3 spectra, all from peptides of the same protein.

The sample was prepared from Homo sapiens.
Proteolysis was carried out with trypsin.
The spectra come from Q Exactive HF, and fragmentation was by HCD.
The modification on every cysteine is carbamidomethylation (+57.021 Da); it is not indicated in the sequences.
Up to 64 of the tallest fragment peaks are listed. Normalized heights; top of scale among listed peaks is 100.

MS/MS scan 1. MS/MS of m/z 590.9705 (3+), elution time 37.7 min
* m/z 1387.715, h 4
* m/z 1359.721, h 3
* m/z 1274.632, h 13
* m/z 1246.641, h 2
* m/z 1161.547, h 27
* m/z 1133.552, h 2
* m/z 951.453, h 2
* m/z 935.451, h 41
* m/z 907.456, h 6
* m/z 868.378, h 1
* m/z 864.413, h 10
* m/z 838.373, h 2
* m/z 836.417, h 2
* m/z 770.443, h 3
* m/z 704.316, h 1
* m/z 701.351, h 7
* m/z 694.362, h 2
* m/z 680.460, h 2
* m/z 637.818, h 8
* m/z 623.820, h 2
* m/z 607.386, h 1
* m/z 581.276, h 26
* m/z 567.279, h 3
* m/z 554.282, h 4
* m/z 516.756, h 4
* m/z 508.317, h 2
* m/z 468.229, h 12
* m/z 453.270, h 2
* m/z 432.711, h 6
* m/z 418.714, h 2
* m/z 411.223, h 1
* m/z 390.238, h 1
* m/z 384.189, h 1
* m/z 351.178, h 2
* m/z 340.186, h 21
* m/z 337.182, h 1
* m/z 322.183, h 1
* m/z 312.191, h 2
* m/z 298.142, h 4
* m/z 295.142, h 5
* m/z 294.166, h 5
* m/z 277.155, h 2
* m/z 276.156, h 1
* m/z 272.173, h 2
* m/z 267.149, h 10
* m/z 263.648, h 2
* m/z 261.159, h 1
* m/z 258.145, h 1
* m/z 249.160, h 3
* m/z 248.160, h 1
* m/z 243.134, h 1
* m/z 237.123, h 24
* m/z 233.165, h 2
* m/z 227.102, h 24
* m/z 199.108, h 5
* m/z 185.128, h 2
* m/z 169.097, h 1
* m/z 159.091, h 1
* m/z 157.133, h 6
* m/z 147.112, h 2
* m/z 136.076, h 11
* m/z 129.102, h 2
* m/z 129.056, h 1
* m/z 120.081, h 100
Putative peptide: RHPYFYAPELLFFA
Match confidence: 99%
Peak assignments: 120.081 [F immonium] | 136.076 [Y immonium] | 169.097 [int(AP)] | 199.108 [int(PE-CO)] | 227.102 [int(PE)] | 233.165 [int(LF-CO)] | 237.123 [y2] | 243.134 [int(EL)] | 261.159 [int(LF)] | 267.149 [int(FF-CO)] | 276.156 [b2-H2O] | 294.166 [b2] | 295.142 [int(FF)] | 298.142 [int(APE)] | 340.186 [int(PEL)] | 351.178 [b5²⁺] | 384.189 [y3] | 411.223 [int(APEL)] | 432.711 [b6²⁺] | 453.270 [int(PELL)] | 468.229 [b7²⁺] | 516.756 [b8²⁺] | 554.282 [b4] | 581.276 [b9²⁺] | 637.818 [b10²⁺] | 694.362 [b11²⁺] | 701.351 [b5] | 836.417 [a6] | 864.413 [b6] | 907.456 [a7] | 935.451 [b7] | 1133.552 [a9] | 1161.547 [b9] | 1246.641 [a10] | 1274.632 [b10] | 1359.721 [a11] | 1387.715 [b11]

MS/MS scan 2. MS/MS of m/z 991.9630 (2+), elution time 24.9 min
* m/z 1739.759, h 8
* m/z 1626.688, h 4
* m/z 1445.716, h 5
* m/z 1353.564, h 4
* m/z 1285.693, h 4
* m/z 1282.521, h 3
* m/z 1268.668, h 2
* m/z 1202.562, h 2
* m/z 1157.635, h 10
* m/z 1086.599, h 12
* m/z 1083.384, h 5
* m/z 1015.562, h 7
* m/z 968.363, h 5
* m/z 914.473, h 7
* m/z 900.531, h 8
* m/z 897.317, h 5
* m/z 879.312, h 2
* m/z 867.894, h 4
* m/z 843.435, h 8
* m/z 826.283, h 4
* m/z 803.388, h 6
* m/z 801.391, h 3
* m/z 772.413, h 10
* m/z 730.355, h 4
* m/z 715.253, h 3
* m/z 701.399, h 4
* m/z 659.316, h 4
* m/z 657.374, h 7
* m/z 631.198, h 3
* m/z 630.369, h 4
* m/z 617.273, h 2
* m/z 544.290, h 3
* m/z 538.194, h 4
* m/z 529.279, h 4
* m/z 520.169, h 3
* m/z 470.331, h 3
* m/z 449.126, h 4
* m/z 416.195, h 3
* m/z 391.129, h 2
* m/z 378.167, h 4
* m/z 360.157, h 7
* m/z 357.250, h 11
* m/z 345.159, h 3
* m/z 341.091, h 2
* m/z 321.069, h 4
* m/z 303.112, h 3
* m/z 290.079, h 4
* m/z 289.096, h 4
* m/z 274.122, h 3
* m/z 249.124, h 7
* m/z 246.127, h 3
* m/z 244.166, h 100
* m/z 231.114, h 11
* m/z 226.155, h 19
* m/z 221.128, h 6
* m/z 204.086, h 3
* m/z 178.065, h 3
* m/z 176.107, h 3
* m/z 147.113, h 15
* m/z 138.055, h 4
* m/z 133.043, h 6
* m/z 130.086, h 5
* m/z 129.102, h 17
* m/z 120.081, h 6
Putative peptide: FTECCQAADKAACLLPK
Match confidence: 99%
Peak assignments: 120.081 [F immonium] | 129.102 [y1-H2O] | 130.086 [y1-NH3] | 133.043 [C(cam) immonium] | 147.113 [y1] | 221.128 [a2] | 226.155 [y2-H2O] | 231.114 [b2-H2O] | 244.166 [y2] | 246.127 [int(CL-CO)] | 249.124 [b2] | 274.122 [int(CL)] | 289.096 [int(CQ)] | 290.079 [int(EC)] | 303.112 [int(AAC)] | 321.069 [int(CC)] | 345.159 [int(ACL)] | 357.250 [y3] | 360.157 [b3-H2O] | 378.167 [b3] | 391.129 [int(TEC)] | 416.195 [int(AACL)] | 449.126 [int(CCQ)] | 470.331 [y4] | 538.194 [b4] | 630.369 [y5] | 701.399 [y6] | 803.388 [y14²⁺] | 826.283 [b6] | 867.894 [y15²⁺] | 879.312 [b7-H2O] | 897.317 [b7] | 900.531 [y8] | 968.363 [b8] | 1015.562 [y9] | 1083.384 [b9] | 1086.599 [y10] | 1157.635 [y11] | 1268.668 [y12-NH3] | 1282.521 [b11] | 1285.693 [y12] | 1353.564 [b12] | 1445.716 [y13] | 1626.688 [b14] | 1739.759 [b15]

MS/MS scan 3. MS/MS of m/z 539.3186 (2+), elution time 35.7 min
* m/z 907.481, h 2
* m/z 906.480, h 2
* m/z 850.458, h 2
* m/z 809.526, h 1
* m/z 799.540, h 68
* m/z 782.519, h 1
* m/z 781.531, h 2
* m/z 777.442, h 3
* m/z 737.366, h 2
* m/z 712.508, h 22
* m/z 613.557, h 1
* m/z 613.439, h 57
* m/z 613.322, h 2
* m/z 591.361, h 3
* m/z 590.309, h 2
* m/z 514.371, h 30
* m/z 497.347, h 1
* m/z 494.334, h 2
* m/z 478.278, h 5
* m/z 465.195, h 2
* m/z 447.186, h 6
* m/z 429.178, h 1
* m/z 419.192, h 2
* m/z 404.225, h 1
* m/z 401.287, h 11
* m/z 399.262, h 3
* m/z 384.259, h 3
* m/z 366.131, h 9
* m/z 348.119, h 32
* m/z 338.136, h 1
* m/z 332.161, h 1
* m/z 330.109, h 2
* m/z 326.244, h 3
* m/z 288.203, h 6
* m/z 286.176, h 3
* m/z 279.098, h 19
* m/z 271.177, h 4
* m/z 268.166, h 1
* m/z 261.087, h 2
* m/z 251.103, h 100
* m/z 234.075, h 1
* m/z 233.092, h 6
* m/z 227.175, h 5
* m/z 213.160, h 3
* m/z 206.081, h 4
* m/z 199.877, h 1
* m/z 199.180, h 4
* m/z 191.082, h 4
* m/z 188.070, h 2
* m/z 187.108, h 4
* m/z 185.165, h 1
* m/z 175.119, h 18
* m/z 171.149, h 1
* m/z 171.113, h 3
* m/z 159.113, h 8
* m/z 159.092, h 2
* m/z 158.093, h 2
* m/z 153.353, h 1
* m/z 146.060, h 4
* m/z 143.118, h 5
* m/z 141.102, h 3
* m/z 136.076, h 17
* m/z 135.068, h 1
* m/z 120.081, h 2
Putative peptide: DYSVVLLLR
Match confidence: 99%
Peak assignments: 136.076 [Y immonium] | 158.093 [y1-NH3] | 159.113 [int(SV-CO)] | 175.119 [y1] | 185.165 [int(VL-CO)] | 187.108 [int(SV)] | 199.180 [int(LL-CO)] | 213.160 [int(VL)] | 227.175 [int(LL)] | 251.103 [a2] | 261.087 [b2-H2O] | 268.166 [int(SVV-H2O)] | 271.177 [y2-NH3] | 279.098 [b2] | 286.176 [int(SVV)] | 288.203 [y2] | 326.244 [int(VLL)] | 338.136 [a3] | 348.119 [b3-H2O] | 366.131 [b3] | 384.259 [y3-NH3] | 399.262 [int(SVVL)] | 401.287 [y3] | 447.186 [b4-H2O] | 465.195 [b4] | 497.347 [y4-NH3] | 514.371 [y4] | 613.439 [y5] | 712.508 [y6] | 781.531 [y7-H2O] | 782.519 [y7-NH3] | 799.540 [y7]

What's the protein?
Albumin (ALB, P02768).

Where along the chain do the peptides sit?
RHPYFYAPELLFFA (169-182), FTECCQAADKAACLLPK (189-205), DYSVVLLLR (364-372).

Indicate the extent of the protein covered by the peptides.
40 of 609 residues covered (7%).